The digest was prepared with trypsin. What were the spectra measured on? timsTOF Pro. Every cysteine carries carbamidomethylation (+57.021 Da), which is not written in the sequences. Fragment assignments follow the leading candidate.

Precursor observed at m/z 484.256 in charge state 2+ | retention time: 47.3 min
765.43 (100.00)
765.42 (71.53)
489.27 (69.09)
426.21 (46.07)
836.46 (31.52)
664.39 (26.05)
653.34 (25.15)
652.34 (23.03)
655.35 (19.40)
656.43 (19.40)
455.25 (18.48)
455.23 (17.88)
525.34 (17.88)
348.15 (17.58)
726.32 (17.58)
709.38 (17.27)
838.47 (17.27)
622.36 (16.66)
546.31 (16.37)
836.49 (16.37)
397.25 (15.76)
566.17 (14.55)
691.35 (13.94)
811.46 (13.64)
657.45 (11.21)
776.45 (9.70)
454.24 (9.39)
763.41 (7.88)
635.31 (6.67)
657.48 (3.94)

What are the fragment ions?
m/z 489.27: y4
m/z 635.31: y5-17
m/z 652.34: y5
m/z 765.43: y6
m/z 836.46: y7

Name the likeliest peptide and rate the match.
MALYNLSR [99%]

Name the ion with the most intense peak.
For m/z 765.43, the assignment is y6: the last 6 residues (LYNLSR), charge 1+.